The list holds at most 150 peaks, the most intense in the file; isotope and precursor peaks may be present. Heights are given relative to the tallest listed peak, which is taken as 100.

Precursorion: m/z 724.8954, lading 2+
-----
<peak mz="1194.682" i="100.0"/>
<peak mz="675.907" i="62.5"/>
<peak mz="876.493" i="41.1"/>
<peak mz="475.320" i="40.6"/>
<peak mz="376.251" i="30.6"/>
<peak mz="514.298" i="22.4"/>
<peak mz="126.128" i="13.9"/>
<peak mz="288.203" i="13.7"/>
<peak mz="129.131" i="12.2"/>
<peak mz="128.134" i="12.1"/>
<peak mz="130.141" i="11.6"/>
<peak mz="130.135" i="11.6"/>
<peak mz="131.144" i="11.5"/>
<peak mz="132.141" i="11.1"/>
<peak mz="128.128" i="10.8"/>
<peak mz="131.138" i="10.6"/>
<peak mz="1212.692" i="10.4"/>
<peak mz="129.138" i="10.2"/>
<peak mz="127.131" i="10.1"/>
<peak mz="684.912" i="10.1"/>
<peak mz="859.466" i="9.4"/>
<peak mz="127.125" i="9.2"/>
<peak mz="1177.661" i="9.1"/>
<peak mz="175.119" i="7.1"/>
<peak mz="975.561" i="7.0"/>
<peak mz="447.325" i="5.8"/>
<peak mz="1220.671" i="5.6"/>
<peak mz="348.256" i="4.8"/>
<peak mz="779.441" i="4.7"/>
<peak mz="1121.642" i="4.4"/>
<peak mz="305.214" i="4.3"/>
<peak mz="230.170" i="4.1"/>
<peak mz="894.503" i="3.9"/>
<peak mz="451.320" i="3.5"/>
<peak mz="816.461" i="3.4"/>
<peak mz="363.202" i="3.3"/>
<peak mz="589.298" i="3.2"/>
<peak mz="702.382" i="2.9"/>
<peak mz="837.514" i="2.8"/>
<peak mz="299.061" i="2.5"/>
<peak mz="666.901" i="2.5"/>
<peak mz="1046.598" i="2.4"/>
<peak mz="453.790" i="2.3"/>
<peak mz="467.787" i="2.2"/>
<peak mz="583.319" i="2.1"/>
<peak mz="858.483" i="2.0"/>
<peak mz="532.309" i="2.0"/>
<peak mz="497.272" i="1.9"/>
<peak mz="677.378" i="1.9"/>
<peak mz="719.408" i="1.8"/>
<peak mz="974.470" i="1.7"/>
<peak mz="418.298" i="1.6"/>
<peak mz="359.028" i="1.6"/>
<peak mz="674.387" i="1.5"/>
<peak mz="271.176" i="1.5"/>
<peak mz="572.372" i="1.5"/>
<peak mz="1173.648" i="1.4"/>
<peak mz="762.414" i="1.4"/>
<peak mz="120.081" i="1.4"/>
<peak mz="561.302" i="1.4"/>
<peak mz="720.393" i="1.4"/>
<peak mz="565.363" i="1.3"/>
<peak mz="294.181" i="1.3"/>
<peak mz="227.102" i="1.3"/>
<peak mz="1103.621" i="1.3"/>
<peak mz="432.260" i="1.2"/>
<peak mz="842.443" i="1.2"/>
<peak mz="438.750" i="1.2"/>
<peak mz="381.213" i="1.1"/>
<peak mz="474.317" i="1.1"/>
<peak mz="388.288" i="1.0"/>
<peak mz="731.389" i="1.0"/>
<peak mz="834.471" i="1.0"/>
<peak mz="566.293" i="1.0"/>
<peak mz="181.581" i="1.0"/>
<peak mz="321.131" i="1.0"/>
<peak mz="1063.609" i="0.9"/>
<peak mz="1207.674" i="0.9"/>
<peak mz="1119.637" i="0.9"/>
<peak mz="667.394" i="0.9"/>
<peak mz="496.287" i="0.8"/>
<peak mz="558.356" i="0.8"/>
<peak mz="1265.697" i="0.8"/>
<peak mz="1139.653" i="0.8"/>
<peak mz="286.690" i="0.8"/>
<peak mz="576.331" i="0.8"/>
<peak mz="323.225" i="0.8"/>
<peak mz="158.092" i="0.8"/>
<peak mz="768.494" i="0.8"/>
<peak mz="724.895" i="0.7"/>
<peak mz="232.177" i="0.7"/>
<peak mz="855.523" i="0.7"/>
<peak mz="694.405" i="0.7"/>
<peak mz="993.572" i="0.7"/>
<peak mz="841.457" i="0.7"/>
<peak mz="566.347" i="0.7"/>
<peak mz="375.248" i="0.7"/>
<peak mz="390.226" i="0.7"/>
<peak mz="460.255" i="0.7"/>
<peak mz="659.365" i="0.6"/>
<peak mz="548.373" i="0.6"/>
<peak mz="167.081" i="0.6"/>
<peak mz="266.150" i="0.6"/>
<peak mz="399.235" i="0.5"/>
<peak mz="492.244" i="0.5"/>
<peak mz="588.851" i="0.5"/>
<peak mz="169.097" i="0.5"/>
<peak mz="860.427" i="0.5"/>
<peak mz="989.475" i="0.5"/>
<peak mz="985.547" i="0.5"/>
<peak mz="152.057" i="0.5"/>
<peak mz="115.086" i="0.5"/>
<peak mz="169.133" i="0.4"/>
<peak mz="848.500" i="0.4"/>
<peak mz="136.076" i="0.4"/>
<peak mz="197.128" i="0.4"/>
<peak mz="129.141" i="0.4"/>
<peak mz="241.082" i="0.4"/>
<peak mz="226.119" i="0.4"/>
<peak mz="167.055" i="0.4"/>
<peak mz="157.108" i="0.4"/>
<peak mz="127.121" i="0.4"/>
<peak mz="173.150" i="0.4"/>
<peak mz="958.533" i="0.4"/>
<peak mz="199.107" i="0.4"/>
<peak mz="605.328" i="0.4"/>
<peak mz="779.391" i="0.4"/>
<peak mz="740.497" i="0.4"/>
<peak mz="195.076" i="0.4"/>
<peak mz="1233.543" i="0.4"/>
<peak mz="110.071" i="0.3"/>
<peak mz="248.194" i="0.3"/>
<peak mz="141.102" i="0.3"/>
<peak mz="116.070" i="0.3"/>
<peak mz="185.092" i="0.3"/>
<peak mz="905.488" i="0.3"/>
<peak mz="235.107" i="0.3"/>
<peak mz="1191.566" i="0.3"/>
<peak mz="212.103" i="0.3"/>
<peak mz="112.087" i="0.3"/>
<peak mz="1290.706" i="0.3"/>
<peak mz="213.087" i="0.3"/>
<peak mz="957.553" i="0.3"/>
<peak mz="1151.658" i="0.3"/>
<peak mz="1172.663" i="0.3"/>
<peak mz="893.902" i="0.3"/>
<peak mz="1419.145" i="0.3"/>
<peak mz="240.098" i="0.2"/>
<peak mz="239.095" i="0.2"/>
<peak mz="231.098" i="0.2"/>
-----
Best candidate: [+304.2071]-AVPPVS[+79.9663]PELR
Probability: 0.99
PTMs: a TMTpro tag on the N-terminus and phosphorylation on S6 | Formula: C56[13C]7H107N14[15N]2O20P | Error: +0.1 ppm | Matched intensity: 62% | Bonds covered: 7 of 9 | Protein: Chromosome alignment-maintaining phosphoprotein 1 (Champ1, Q8K327) | Taxon: Mus musculus | Precursor neutral mass: 1447.776 Da
Annotation: 675.907 precursor-98^2+; 876.493 y8-98; 475.320 b2; 376.251 b1; 514.298 y4; 126.128 tag reporter; 288.203 y2; 129.131 tag reporter; 128.134 tag reporter; 130.141 tag reporter; 130.135 tag reporter; 131.144 tag reporter; 132.141 tag reporter; 128.128 tag reporter; 131.138 tag reporter; 129.138 tag reporter; 127.131 tag reporter; 127.125 tag reporter; 175.119 y1; 975.561 y9-98; 447.325 a2; 348.256 a1; 779.441 y7-98; 305.214 cleaved tag; 837.514 b6-98; 583.319 y5-98; 497.272 y4-17; 974.470 y8; 271.176 y2-17; 572.372 b3; 294.181 int(VPP); 227.102 int(PE); 438.750 y8-98^2+; 1063.609 b8-98; 496.287 y4-18; 158.092 y1-17; 768.494 b5; 724.895 precursor^2+; 390.226 y7-98^2+; 399.235 y3-18; 169.133 int(VP-28); 197.128 int(VP); 129.141 tag reporter; 157.108 y1-18; 127.121 tag reporter; 199.107 int(PE-28); 740.497 a5; 112.087 Imm-R-17

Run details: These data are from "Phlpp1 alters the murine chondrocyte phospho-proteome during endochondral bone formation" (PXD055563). The sample derives from Mus musculus. Sample conditions: material: chondrocytes; extract: phosphopeptide enriched (Fe-NTA); fraction: 05. Cleavage enzyme: trypsin. Tandem mass spectra were obtained on Orbitrap Fusion Lumos.